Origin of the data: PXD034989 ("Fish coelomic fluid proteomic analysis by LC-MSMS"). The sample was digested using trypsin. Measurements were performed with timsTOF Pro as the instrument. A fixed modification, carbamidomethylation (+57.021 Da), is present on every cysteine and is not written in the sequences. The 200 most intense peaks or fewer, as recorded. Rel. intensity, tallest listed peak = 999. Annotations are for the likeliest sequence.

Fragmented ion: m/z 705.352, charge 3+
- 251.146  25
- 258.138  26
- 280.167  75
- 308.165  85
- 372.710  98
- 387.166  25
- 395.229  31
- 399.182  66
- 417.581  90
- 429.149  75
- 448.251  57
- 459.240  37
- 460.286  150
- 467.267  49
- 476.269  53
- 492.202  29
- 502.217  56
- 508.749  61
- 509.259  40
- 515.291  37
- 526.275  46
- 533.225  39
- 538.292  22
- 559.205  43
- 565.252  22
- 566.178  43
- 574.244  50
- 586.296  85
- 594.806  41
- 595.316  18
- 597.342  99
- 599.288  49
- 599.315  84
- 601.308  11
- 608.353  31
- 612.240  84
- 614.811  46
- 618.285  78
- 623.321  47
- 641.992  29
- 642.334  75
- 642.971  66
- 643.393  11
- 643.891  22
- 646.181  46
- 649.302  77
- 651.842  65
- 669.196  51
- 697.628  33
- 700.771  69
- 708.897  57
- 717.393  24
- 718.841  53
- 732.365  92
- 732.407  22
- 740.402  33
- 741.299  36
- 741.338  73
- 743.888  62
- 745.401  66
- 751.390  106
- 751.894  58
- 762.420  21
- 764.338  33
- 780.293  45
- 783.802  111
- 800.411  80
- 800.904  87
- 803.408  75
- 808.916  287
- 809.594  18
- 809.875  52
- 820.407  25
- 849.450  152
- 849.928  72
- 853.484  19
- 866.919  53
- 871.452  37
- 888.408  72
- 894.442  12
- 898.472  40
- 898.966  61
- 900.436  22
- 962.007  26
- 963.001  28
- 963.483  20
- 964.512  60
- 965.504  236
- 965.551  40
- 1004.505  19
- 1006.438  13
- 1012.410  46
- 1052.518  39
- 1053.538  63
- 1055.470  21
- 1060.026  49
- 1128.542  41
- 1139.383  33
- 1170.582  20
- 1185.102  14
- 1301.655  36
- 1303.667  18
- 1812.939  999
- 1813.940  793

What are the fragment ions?
y4+ 460.286
y5+ 597.342
y6++ 372.710
y8+ 964.512
y9++ 526.275
y10++ 594.806
y11+ 1301.655
y13++ 751.390
y14++ 808.916
y16+ 1812.939
y10-H2O+ 1170.582
y10-NH3++ 586.296
y11-H2O++ 642.334
y14-NH3++ 800.411
y15-H2O++ 849.450
y15-NH3++ 849.928
y16-NH3++ 898.472
y17-H2O++ 962.007
y13++ isotope 751.894
y16-NH3++ isotope 898.966
y16+ isotope 1813.940

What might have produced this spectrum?
(+42.01)-MQPVDSLLHSGYFHATLR (0.99)